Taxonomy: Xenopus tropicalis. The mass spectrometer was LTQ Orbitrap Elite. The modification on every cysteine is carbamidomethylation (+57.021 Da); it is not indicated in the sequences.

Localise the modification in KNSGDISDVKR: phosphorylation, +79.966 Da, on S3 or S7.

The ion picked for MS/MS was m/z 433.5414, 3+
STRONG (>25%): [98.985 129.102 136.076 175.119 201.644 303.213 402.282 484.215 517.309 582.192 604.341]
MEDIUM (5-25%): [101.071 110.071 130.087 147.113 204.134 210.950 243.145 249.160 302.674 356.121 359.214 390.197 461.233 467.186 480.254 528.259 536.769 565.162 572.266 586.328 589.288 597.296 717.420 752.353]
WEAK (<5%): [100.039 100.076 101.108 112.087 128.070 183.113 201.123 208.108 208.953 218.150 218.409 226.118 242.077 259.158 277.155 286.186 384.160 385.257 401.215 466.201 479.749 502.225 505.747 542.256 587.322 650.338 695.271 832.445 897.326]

The modification is placed on S3, which gives KNS[+79.9663]GDISDVKR. Ion(s) y5²⁺ at 302.674, b5 at 582.192 and y5 at 604.341: match for S3, no match for S7.

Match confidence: firm
Fragment annotation: a1 (101.108); R-NH3 immonium (112.087); y1 (175.119); int(IS-H2O) (183.113); int(IS) (201.123); y3²⁺ (201.644); b2-NH3 (226.118); b2 (243.145); y4²⁺ (259.158); y2-NH3 (286.186); y5²⁺ (302.674); y2 (303.213); y6²⁺ (359.214); y3-NH3 (385.257); y3 (402.282); y9-H3PO4²⁺ (479.749); y9-H3PO4²⁺ M+1 (480.254); b5-H3PO4 (484.215); y4 (517.309); y10-H3PO4²⁺ (536.769); b5-NH3 (565.162); b5 (582.192); y5-H2O (586.328); y5-H2O M+1 (587.322); b6-H3PO4 (597.296); y5 (604.341); b6 (695.271); y6 (717.420); y7 (832.445); b8 (897.326)